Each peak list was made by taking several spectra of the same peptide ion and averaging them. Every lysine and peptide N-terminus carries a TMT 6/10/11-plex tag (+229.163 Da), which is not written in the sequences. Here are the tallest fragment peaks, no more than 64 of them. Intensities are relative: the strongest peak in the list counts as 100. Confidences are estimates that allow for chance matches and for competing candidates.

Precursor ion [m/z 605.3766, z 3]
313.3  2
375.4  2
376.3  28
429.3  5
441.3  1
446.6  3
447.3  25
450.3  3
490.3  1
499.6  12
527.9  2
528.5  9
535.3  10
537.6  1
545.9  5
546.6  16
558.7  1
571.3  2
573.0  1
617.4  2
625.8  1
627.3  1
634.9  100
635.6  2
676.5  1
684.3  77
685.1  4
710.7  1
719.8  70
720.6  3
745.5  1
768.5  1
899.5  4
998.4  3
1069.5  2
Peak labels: y1 at 376.3; y2 at 447.3; y4 at 617.4; y5 at 745.5; b6 at 899.5; b6++ at 450.3; b7++ at 499.6; b8 at 1069.5; b8++ at 535.3; b10++ at 634.9; b11++ at 684.3; b12++ at 719.8; y2-H2O at 429.3
Rank 1: EIVQSIVAQAVAK (99%)
PTMs: only the fixed ones
Formula: C76[13C]8H146N18[15N]2O23
Calculated mass: 1813.1079 Da
Explained intensity: 84%
Bond coverage: 7 of 12

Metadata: The sample is from Zea mays. Spectra were acquired by CID fragmentation. Fragment masses are of low resolution, good to about 0.5 m/z.